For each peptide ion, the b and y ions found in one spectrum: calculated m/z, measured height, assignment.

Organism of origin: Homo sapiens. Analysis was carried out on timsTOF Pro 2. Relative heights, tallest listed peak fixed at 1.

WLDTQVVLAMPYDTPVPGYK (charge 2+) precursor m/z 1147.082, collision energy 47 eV
415.198 0.62 "b3"
464.250 0.45 "y4"
516.245 0.52 "b4"
644.304 0.56 "b5"
743.372 0.64 "b6"
761.419 0.40 "y7"
842.441 1.00 "b7"
955.525 0.63 "b8"
1026.562 0.28 "b9"
1039.510 0.15 "y9"
1136.562 0.55 "y10"
1157.602 0.61 "b10"
1254.655 0.16 "b11"
1267.603 0.38 "y11"
1338.640 0.40 "y12"
1451.724 0.22 "y13"
1633.793 0.17 "b14"

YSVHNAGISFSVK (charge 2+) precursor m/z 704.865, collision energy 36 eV
480.282 0.52 "y4"
487.230 0.67 "b4"
567.314 0.76 "y5"
601.273 0.84 "b5"
672.310 0.60 "b6"
729.331 0.61 "b7"
737.419 0.49 "y7"
808.456 0.22 "y8"
842.416 0.48 "b8"
922.499 0.56 "y9"
1059.558 0.95 "y10"
1076.516 0.14 "b10"
1163.548 1.00 "b11"

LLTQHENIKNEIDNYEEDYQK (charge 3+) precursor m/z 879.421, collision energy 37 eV
438.235 0.86 "y3"
539.306 0.91 "b9^2"
660.849 0.56 "b11^2"
717.391 0.99 "b12^2"
774.904 0.82 "b13^2"
836.426 1.00 "b7"
913.458 0.70 "b15^2"
949.510 0.30 "b8"
974.410 0.67 "y7"
1022.461 0.73 "y16^2"
1042.500 0.59 "b17^2"
1088.453 0.77 "y8"
1090.990 0.66 "y17^2"
1100.014 0.93 "b18^2"
1203.480 0.30 "y9"
1205.543 0.85 "y19^2"
1245.575 0.64 "b20^2"
1316.564 0.49 "y10"

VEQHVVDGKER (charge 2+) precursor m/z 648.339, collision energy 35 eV
432.257 0.53 "y3"
489.278 0.81 "y4"
494.236 0.81 "b4"
593.304 0.65 "b5"
604.305 1.00 "y5"
692.373 0.43 "b6"
703.373 0.89 "y6"
802.442 0.60 "y7"
807.400 0.61 "b7"
939.501 0.77 "y8"
992.516 0.32 "b9"
1067.559 0.44 "y9"
1121.559 0.65 "b10"

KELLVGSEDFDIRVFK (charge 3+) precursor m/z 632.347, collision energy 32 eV
258.145 0.64 "b2"
371.229 0.82 "b3"
484.313 0.73 "b4"
486.256 1.00 "b9^2"
583.381 0.62 "b5"
617.304 0.39 "b11^2"
706.364 0.50 "y12^2"
762.906 0.76 "y13^2"
819.448 0.88 "y14^2"
856.477 0.46 "b8"
874.965 0.58 "b15^2"
883.970 0.75 "y15^2"
971.504 0.63 "b9"
1168.600 0.70 "y9"

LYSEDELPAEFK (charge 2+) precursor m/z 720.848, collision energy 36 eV
277.155 0.59 "b2"
294.181 0.96 "y2"
364.187 0.06 "b3"
423.224 0.69 "y3"
493.229 0.50 "b4"
494.261 0.49 "y4"
591.314 0.58 "y5"
608.256 0.89 "b5"
704.398 0.93 "y6"
737.299 0.95 "b6"
833.440 0.70 "y7"
850.383 0.44 "b7"
948.467 0.67 "y8"
1077.510 0.46 "y9"
1164.542 1.00 "y10"
1327.605 0.46 "y11"

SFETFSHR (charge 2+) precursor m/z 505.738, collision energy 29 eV
235.108 0.26 "b2"
312.178 0.63 "y2"
364.150 0.24 "b3"
399.210 0.30 "y3"
546.278 0.25 "y4"
647.326 0.94 "y5"
776.369 1.00 "y6"

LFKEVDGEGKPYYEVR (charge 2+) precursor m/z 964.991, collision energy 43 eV
274.187 0.97 "y2"
566.293 0.64 "y4"
617.366 0.27 "b5"
732.393 0.49 "b6"
826.409 0.80 "y6"
954.504 1.00 "y7"
975.478 0.07 "b9"
1011.526 0.97 "y8"
1103.573 0.36 "b10"
1140.568 0.47 "y9"
1197.590 0.77 "y10"
1312.617 0.49 "y11"
1411.685 0.86 "y12"
1540.728 0.17 "y13"
1668.823 0.63 "y14"